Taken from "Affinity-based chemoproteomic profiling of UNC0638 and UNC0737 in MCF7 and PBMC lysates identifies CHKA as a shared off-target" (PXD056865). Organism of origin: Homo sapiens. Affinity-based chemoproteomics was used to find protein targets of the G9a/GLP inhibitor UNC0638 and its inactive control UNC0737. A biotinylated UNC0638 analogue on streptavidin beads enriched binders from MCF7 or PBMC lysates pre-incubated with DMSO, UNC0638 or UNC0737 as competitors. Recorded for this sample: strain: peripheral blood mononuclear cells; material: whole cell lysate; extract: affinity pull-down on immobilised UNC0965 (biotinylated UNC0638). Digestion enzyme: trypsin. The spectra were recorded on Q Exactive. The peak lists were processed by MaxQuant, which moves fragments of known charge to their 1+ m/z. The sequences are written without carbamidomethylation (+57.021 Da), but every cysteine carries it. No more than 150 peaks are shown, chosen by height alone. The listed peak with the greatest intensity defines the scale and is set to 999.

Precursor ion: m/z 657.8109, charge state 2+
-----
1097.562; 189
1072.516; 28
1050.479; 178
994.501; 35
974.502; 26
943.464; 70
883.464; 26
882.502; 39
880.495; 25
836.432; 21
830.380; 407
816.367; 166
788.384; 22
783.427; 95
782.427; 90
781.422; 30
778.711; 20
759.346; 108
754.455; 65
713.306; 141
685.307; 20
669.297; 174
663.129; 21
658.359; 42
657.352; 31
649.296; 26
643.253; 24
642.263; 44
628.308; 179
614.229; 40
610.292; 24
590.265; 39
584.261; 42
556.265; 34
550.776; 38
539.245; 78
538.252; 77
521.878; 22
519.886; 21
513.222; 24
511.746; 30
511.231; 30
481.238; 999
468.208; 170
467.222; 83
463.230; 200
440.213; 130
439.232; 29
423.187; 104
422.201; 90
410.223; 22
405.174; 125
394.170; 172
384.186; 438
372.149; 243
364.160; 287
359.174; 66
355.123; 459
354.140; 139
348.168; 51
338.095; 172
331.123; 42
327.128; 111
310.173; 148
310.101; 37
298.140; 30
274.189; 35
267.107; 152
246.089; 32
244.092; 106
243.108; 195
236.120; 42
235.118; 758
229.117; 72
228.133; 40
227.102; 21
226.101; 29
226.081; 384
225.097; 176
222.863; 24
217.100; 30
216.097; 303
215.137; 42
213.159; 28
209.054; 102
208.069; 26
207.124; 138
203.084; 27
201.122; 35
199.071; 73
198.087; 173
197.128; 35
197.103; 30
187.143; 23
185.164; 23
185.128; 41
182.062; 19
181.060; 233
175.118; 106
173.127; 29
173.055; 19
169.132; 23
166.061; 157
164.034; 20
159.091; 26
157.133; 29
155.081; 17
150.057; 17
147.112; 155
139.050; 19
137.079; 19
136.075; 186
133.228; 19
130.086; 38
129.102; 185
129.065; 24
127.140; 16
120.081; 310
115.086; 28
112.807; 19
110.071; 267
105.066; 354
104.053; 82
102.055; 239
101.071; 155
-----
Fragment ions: 384.186 y3; 481.238 y4; 628.308 y5; 759.346 y6; 830.380 y7; 943.464 y8; 1072.516 y9; 243.108 b2; 372.149 b3; 556.265 b5; 229.117 y2-H2O; 463.230 y4-H2O; 610.292 y5-H2O; 225.097 b2-H2O; 226.081 b2-NH3; 354.140 b3-H2O; 355.123 b3-NH3; 467.222 b4-H2O; 468.208 b4-NH3; 538.252 b5-H2O; 539.245 b5-NH3; 669.297 b6-H2O; 816.367 b7-H2O; 1050.479 b9-H2O; 590.265 b10-H2O++; 101.071 a1; 649.296 precursor-NH3++; 157.133 int(IA-CO); 185.128 int(IA); 203.084 int(AM); 207.124 int(PH-CO); 216.097 int(NE-CO); 235.118 int(PH); 244.092 int(NE); 267.107 int(HE); 364.160 int(PHE); 511.231 int(FPHE); 513.222 int(MFPH); 102.055 imm(E); 104.053 imm(M); 110.071 imm(H); 120.081 imm(F); 217.100 int(NE-CO) 13C; 226.101 b2-H2O 13C; 236.120 int(PH) 13C
Candidates: {"QNEIAMFPHEV": "secure, 99%"}
Molecular formula: C58H87N15O18S | Mass error: -0.1 ppm | Backbone bonds with an ion: 7 of 10 | Species: Homo sapiens